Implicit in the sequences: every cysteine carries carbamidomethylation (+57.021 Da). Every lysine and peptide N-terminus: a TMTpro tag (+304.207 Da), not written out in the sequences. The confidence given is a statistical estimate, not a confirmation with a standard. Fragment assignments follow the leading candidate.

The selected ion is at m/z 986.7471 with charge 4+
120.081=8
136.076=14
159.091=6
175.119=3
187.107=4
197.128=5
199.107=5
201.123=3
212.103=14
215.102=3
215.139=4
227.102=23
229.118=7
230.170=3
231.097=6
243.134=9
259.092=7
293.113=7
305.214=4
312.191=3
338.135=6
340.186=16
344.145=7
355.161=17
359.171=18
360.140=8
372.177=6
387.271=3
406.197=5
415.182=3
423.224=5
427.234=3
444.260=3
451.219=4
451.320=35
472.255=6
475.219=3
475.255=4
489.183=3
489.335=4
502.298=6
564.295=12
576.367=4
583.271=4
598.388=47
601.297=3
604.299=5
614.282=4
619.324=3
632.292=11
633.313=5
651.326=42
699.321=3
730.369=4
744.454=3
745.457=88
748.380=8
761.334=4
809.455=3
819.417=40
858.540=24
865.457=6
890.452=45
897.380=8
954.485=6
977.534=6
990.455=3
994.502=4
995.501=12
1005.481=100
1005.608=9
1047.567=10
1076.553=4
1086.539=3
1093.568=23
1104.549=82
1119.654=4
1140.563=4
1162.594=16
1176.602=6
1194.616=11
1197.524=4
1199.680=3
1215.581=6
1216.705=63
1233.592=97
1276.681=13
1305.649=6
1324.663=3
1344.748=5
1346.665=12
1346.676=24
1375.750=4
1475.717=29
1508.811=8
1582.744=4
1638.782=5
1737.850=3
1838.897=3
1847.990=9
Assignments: 1005.481 is b8; 1233.592 is b10; 745.457 is y3; 1104.549 is b9; 1216.705 is y7; 598.388 is y2; 890.452 is b7; 651.326 is b4; 819.417 is b6; 451.320 is y1; 1475.717 is b12; 858.540 is y4; 1346.676 is b11; 227.102 is EP internal; 359.171 is PNF internal; 355.161 is PAAD internal; 340.186 is PEI internal; 212.103 is PN internal; 136.076 is Y immonium; 564.295 is b3; 632.292 is PEIYE internal; 1847.990 is y12; 243.134 is EI internal; 1005.608 is y5; 1508.811 is y9; 120.081 is F immonium; 360.140 is TEE internal; 748.380 is b5; 293.113 is EY internal; 344.145 is DVE internal; 259.092 is EE internal; 229.118 is VE internal; 372.177 is EIE internal; 231.097 is TE internal; 472.255 is PNFI internal; 1215.581 is b10-H2O; 633.313 is b4-H2O; 199.107 is EP-CO internal; 1638.782 is b13; 406.197 is IEY internal; 583.271 is PAADVE internal; 730.369 is b5-H2O; 215.139 is EI-CO internal; 187.107 is DV-CO internal; 1119.654 is y6; 1076.553 is a9; 305.214 is cleaved tag; 201.123 is VT internal; 415.182 is ADVE internal; 1086.539 is b9-H2O; 215.102 is DV internal; 1838.897 is b15; 619.324 is PNFIF internal; 1737.850 is b14; 1199.680 is y7-NH3
Candidate: GSDSPAADVEIEYVTEEPEIYEPNFIFFK (secure)
Mods: only the fixed ones
Theoretical neutral mass: 3942.9588 Da
Precursor error: +0.1 ppm
Bond coverage: 22 of 28
Protein's organism: Rattus norvegicus

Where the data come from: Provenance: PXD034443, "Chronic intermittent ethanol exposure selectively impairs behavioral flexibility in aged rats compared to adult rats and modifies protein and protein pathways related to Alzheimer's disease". The material is from Rattus norvegicus. Conditions of this sample: material: hippocampus; time: aged (70 weeks old at start); tmt mix: ethanol gavage and water gavage rats; fraction: 18. The digest was prepared with trypsin. What were the spectra measured on? Q Exactive HF.